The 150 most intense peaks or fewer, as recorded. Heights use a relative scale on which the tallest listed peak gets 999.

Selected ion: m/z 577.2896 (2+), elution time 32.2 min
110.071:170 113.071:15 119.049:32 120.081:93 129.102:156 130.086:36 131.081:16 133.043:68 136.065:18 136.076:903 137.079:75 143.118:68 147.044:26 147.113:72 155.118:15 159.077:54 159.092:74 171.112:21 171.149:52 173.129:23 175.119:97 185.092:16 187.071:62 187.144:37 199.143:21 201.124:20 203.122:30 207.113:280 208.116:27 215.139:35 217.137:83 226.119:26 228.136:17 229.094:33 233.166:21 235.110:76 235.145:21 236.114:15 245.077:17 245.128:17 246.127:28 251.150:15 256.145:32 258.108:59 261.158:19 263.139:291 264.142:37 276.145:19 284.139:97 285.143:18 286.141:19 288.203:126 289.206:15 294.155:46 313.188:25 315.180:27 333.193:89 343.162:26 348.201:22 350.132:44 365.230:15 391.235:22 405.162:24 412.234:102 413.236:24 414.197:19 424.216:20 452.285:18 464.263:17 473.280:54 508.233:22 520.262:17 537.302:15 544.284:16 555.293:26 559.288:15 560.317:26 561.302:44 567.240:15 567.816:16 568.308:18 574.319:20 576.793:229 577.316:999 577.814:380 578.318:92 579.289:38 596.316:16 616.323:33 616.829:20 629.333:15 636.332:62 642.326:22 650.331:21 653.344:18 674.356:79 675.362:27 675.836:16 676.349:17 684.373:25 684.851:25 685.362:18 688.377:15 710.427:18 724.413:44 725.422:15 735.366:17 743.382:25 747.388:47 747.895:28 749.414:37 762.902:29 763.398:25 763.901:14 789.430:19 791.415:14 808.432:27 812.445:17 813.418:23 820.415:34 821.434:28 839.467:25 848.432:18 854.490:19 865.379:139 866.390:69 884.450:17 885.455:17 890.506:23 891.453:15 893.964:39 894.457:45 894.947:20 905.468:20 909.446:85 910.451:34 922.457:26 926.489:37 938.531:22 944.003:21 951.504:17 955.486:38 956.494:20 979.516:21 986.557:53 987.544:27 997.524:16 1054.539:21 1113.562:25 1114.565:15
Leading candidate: MLC[+57.0215]IYPQTK
Confidence in the match: 98%
Molecular formula: C51H84N12O14S2; Calculated mass: 1152.5671 Da; Error: -2.2 ppm; Share of listed intensity explained: 21%; Backbone bonds with an ion: 4 of 8; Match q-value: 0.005; Taxon: Scophthalmus maximus; Stretches of unproven order: M1-L2, Y5-T8
Matched peaks: y1-H2O+ at 129.102, y1-NH3+ at 130.086, imm(C(cam)) at 133.043, imm(Y) at 136.076, imm(Y) M+1 at 137.079, y1+ at 147.113, a2+ at 217.137, y4-H2O++ at 228.136, b2+ at 245.128, b3+ at 405.162, y5+ at 636.332, y6+ at 749.414, y7+ at 909.446, y7+ M+1 at 910.451

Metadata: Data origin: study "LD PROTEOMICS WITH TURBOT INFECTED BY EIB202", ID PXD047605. Sample from Scophthalmus maximus. Conditions of this sample: material: liver lipid droplets; time: 48 hours post-injection; treatment: PBS injection (control). Peptides were generated by digestion with trypsin. MS2 spectra: HCD, acquired on Q Exactive HF.